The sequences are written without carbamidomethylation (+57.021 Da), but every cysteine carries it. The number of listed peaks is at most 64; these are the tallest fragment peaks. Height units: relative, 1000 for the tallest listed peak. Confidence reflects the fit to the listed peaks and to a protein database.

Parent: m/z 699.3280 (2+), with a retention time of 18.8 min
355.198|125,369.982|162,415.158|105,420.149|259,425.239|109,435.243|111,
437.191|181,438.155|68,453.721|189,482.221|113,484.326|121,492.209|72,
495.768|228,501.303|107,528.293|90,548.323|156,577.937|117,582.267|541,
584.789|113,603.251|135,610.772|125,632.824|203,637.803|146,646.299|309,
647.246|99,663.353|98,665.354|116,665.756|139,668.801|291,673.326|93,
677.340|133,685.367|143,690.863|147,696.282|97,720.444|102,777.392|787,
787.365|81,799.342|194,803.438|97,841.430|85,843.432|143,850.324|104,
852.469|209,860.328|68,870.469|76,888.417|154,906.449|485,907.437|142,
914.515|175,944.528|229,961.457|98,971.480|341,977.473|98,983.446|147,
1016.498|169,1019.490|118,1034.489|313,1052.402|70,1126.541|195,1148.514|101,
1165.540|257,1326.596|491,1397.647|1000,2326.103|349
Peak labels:
- 435.243: y3
- 548.323: y4
- 663.353: y5
- 777.392: y6
- 906.449: y7
- 453.721: y7++
- 977.473: y8
- 1034.489: y9
- 582.267: y10++
- 1326.596: y11
- 492.209: b5
- 850.324: b8
- 484.326: y4-CH4SO
- 888.417: y7-H2O
- 1016.498: y9-H2O
- 603.251: b6-H2O
Candidate peptides: {"AYEGAENDIM(ox)LR": 0.99}
Elemental formula: C58H92N16O22S; Mass error: +8.7 ppm; Matched intensity: 33%; Bonds covered: 9 of 11; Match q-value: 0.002; Measured neutral mass: 1396.641 Da

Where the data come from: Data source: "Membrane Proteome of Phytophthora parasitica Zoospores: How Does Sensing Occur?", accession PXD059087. Derived from Phytophthora nicotianae. Digestion of the proteins employed trypsin. MS/MS acquired on timsTOF Pro.